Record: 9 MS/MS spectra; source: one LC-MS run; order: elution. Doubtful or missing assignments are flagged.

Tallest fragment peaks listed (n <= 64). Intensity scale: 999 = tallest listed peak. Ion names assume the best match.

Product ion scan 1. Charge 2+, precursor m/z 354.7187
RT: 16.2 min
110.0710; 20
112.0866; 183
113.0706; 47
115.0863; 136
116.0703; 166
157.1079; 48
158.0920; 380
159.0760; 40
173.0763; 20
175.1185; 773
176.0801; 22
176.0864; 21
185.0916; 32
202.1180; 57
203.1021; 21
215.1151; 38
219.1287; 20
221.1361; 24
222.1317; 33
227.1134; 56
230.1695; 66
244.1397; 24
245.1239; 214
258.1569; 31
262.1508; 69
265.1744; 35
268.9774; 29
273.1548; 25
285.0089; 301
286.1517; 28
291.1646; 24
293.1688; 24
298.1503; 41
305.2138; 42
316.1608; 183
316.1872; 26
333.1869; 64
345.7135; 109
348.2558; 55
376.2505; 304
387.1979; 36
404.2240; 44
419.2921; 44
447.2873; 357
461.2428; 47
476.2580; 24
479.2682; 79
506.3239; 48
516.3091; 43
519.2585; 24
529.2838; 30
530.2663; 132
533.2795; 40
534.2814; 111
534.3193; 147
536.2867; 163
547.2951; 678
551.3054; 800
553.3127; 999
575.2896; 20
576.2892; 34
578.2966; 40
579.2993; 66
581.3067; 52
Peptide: unknown

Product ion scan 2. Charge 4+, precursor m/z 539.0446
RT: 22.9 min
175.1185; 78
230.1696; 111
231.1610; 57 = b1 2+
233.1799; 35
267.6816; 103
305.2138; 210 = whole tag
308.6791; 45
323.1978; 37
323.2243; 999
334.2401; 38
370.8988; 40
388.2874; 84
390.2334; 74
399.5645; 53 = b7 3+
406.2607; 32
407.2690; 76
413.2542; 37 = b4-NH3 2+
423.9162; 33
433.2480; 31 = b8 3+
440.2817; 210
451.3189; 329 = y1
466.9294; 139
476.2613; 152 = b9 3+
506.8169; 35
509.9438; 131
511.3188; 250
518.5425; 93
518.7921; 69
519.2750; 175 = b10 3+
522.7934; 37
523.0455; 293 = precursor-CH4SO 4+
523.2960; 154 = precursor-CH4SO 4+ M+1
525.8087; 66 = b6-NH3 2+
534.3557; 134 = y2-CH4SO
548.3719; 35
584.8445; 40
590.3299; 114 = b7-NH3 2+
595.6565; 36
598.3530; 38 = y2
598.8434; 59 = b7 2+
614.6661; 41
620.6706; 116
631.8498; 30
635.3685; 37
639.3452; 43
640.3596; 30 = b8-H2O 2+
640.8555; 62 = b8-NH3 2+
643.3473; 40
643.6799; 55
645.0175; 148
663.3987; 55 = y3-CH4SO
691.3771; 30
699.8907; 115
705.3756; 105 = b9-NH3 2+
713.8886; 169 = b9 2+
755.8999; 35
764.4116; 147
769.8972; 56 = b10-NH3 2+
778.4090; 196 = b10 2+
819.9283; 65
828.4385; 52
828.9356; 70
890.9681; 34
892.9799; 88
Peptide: [+304.2071]-RQPRPQETEEM[+15.9949]K[+304.2071] (confidence 0.40)

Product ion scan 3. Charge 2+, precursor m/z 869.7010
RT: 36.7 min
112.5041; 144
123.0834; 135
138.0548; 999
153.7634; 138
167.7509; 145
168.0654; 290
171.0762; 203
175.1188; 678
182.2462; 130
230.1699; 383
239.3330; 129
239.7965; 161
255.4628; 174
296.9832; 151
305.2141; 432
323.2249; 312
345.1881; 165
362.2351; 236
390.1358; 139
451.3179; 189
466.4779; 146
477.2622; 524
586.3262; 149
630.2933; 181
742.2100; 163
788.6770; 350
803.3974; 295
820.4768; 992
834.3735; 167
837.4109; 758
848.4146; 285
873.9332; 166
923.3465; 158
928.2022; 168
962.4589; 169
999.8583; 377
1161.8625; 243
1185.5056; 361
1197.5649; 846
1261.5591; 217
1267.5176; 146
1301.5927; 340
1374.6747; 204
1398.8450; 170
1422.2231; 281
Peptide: unidentified

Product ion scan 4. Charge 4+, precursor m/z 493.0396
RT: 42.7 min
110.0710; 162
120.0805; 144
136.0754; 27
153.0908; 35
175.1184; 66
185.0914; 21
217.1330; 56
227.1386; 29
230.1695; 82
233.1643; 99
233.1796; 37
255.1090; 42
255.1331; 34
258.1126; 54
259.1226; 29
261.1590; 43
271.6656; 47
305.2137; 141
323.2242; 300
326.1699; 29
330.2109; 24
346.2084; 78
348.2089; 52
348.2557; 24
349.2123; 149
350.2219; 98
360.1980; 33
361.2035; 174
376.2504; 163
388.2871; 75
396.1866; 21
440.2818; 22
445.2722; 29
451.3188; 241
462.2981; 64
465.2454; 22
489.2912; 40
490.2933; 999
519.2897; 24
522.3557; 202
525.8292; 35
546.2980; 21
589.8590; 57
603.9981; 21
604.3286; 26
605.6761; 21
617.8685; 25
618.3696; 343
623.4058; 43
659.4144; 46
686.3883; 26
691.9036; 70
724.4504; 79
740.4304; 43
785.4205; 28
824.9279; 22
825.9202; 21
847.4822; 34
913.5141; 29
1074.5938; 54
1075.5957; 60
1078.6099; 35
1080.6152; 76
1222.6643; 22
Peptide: not identified

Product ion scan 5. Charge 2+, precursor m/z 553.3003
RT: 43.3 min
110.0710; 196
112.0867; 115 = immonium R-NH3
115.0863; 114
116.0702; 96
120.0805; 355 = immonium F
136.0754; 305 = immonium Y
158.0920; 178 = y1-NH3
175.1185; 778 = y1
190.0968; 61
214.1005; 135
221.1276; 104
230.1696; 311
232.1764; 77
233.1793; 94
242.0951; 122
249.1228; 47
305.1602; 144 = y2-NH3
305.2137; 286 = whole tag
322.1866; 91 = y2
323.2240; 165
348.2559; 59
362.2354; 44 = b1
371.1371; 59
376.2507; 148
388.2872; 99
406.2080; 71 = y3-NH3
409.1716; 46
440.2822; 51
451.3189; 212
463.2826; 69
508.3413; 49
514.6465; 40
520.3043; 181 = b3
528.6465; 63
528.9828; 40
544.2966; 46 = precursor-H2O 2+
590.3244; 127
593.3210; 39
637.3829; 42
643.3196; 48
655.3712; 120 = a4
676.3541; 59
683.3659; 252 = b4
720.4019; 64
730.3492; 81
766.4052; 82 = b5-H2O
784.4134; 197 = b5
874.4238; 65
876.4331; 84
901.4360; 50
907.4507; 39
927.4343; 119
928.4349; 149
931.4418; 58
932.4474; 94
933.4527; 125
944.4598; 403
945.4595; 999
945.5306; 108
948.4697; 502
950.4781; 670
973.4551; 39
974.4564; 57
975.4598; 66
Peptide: [+304.2071]-GGTYTFR (confidence 0.50) or [+304.2071]-ASGYFTR (confidence 0.15)
More than one sequence is compatible with the scan.

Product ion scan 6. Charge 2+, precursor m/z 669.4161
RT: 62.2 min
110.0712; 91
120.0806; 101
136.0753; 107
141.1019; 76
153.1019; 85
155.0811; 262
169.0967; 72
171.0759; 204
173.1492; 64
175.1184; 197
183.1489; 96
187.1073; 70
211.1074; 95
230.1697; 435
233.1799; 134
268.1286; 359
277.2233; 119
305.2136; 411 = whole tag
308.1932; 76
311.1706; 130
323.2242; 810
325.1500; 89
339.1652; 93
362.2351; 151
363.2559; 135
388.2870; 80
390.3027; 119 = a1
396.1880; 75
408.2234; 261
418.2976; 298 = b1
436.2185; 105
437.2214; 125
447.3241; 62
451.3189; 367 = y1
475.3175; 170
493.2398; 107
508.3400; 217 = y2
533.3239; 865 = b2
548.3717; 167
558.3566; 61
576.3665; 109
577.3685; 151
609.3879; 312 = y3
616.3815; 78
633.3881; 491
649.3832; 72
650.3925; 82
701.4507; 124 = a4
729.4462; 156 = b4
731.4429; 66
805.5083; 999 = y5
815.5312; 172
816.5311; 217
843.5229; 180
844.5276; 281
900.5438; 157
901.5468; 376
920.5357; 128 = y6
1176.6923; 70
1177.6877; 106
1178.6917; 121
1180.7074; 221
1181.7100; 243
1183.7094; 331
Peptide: [+304.2071]-LDPVTGK[+304.2071] (confidence 0.30) or [+304.2071]-IDPVTGK[+304.2071] (confidence 0.30)
The sequence fits with Ile and with Leu.

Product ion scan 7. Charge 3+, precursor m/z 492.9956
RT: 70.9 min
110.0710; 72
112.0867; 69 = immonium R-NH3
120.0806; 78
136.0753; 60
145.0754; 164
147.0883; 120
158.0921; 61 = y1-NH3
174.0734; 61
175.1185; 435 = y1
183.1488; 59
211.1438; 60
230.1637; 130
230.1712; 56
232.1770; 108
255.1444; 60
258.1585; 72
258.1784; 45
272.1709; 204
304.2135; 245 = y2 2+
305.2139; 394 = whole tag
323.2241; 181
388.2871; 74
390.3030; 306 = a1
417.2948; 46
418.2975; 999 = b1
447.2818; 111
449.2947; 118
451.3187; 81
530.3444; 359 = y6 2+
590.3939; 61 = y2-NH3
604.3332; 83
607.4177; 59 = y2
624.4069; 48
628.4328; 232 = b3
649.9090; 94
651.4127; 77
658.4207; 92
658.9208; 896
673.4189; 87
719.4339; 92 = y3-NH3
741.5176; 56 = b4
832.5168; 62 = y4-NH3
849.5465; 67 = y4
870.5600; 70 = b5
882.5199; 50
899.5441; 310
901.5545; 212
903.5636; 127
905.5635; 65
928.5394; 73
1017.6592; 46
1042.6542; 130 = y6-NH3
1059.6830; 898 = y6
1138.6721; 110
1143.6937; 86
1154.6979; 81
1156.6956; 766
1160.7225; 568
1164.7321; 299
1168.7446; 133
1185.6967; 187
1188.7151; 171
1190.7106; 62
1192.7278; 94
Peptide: [+304.2071]-IPILEK[+304.2071]R (confidence 0.70)

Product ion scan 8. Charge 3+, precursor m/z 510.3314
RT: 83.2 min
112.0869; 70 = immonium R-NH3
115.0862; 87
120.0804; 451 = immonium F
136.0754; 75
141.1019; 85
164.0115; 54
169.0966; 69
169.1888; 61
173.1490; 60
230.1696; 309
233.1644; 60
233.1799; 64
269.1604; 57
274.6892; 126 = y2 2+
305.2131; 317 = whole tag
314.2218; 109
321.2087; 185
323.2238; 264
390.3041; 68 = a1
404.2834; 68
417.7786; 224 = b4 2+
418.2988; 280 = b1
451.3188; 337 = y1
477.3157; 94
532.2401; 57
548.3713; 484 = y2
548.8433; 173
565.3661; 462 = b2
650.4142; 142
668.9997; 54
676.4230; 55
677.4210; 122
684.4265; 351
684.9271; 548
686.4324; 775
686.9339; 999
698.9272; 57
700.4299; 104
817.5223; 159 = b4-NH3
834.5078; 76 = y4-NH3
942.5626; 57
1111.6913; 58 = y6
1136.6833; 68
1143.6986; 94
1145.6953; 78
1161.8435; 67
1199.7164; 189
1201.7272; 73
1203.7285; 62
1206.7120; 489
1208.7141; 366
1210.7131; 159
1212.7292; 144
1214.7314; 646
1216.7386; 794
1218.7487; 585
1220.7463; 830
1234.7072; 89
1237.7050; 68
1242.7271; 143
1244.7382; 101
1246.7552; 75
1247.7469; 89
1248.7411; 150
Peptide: [+304.2071]-IFIRFPK[+304.2071] (confidence 0.75)

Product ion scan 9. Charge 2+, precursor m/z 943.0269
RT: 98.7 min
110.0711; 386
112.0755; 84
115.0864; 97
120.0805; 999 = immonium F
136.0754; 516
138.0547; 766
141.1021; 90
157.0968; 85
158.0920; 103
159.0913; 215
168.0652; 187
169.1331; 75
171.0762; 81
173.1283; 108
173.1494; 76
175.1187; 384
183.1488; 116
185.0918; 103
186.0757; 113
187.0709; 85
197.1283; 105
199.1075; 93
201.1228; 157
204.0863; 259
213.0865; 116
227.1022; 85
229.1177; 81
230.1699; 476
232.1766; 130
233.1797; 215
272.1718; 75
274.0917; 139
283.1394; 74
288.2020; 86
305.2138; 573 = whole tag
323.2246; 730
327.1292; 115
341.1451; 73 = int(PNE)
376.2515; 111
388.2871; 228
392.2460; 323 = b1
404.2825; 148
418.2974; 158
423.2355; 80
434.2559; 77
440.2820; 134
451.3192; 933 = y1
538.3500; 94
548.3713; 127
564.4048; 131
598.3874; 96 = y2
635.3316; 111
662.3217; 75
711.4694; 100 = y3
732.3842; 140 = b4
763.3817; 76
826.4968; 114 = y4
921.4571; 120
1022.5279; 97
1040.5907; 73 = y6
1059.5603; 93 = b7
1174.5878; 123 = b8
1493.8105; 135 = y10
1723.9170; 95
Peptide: [+304.2071]-SPNELVDDLFK[+304.2071] (confidence 0.85)
Mods: a TMTpro tag on the N-terminus and a TMTpro tag on K11
Formula: C73[13C]14H139N15[15N]4O26
Organism: Homo sapiens
Order not fixed by the main ion series: P2-E4, V6-D7

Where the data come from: The sample was sourced from Homo sapiens. Proteins were cut into peptides with trypsin. Fragmentation was carried out by HCD, with Orbitrap Exploris 480 as the instrument.